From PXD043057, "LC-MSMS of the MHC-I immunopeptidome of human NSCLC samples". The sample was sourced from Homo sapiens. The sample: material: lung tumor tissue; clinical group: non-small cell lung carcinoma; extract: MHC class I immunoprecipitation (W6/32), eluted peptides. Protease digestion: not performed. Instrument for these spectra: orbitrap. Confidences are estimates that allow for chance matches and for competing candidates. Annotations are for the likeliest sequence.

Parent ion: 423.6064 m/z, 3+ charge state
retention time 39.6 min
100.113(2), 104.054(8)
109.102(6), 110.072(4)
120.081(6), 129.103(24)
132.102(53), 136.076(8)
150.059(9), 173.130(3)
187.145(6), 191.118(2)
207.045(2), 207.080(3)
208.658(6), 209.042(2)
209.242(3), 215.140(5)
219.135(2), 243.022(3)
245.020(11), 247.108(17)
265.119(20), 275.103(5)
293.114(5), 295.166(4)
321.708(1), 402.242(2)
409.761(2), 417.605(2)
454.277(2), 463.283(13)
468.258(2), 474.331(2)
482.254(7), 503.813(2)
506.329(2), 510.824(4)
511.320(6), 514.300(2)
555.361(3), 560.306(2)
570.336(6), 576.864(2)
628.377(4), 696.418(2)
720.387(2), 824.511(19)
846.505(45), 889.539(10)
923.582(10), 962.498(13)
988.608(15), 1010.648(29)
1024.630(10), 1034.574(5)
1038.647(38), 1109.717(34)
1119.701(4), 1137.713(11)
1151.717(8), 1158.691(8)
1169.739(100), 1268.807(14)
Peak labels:
132.102 → y1
417.605 → precursor-H2O^3
474.331 → y4
503.813 → b9-H2O^2
576.864 → y10-NH3^2
696.418 → b6
923.582 → b8
1024.630 → b9
1109.717 → a10
1119.701 → b10-H2O
1137.713 → b10
1169.739 → y10
1268.807 → precursor
Rank 1: VPRKNTVKTIL
P(correct): 0.99
Theoretical neutral mass: 1267.7976 Da | Precursor error: -0.2 ppm | Matched intensity: 37% | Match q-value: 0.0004 | Species: Homo sapiens